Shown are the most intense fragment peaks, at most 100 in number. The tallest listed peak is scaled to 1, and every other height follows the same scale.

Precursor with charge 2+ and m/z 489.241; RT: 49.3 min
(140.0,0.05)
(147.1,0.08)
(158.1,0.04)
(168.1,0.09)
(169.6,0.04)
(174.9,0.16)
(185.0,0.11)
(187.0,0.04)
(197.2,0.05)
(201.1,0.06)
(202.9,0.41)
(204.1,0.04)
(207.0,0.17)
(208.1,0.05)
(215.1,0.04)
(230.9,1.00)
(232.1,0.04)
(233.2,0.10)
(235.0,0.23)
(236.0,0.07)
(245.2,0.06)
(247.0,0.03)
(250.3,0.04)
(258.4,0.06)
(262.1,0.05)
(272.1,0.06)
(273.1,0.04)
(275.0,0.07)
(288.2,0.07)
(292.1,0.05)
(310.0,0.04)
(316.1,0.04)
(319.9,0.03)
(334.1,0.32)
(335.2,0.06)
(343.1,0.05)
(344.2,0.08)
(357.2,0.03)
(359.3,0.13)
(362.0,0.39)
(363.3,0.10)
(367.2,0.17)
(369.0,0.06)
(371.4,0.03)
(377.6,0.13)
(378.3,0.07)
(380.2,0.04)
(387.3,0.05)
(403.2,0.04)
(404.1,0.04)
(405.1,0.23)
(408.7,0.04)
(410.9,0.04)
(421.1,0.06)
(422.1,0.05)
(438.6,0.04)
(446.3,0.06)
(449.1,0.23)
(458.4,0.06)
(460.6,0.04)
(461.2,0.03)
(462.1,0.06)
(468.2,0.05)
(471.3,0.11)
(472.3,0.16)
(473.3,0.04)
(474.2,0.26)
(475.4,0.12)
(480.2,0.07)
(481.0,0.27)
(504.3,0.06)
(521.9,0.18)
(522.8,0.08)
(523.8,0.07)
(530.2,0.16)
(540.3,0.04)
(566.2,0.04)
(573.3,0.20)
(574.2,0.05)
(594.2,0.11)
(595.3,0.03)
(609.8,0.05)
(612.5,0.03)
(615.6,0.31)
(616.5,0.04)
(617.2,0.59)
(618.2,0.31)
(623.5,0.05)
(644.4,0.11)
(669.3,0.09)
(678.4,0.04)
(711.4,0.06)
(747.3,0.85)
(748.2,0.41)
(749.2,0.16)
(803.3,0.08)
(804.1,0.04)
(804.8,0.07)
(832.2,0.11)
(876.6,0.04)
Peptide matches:
* TECAVDAIR - 99%
Explained intensity: 36%
Bonds covered: 7 of 8
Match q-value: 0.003
From protein: KHG/KDPG aldolase (eda, P0A957)
Position in protein: 50-58
Precursor neutral mass: 976.467 Da
Residues the ladder does not order: T1-E2
Peaks accounted for: a2 (202.9) | b2 (230.9) | y2 (288.2) | b3-H2O (316.1) | b3 (334.1) | y3 (359.3) | b4 (405.1) | y4 (474.2) | y5 (573.3) | y5 isotope (574.2) | y6 (644.4) | y7 (747.3) | y7 isotope (748.2) | b8 (803.3) | b8 isotope (804.1)

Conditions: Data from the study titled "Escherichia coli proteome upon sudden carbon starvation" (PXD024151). Species: Escherichia coli. Sample details: material: cells. Proteolysis was carried out with trypsin. Instrument and fragmentation method: LTQ Orbitrap Elite, CID. Fragment tolerance: 0.5 m/z.